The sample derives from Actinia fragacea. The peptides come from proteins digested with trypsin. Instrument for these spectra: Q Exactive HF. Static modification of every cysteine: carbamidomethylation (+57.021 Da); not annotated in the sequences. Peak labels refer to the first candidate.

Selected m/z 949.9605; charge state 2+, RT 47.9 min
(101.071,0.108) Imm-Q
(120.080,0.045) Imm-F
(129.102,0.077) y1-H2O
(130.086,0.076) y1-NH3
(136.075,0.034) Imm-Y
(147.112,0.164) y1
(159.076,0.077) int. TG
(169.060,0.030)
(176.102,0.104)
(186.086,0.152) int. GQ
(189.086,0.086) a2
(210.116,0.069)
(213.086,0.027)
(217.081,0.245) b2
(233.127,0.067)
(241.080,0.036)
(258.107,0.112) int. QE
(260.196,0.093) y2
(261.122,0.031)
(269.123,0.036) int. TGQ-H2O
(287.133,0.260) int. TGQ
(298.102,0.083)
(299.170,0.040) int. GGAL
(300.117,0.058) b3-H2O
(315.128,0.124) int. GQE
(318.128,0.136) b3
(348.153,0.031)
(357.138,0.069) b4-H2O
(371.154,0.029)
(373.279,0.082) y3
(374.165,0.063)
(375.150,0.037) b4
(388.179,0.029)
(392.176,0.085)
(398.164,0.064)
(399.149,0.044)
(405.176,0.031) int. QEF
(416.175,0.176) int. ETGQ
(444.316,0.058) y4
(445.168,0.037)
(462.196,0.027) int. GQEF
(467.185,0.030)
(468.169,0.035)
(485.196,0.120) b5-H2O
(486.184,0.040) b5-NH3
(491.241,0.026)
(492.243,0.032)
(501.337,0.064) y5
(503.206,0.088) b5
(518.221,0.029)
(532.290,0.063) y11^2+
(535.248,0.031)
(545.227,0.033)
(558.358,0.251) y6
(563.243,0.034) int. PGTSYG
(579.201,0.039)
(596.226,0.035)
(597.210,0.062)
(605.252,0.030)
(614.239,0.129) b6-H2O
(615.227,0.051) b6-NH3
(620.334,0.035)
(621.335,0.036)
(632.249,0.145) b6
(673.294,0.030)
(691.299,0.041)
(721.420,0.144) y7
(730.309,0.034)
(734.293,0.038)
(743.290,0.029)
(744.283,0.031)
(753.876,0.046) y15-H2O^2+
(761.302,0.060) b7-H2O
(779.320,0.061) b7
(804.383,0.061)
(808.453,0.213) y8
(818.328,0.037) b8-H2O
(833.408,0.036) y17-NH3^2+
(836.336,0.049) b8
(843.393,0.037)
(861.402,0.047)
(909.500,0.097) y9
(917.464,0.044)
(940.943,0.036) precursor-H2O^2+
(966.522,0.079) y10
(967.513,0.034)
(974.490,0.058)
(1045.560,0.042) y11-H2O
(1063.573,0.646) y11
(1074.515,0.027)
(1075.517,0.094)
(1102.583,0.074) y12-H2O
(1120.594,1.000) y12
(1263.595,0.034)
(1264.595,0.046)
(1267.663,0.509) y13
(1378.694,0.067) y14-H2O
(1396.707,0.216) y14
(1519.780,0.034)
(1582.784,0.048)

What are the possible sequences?
SETGQEFGPGTSYGGALIK
Certainty: 99%
Other possibilities: n/a

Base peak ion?
Assignment for m/z 1120.594: y12, i.e. the last 12 residues (GPGTSYGGALIK), charge 1+.

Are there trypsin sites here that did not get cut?
Missed cleavages: none.

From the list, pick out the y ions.
y1, y2, y3, y4, y5, y6, y7, y8, y9, y10, y11, y12, y13 and y14.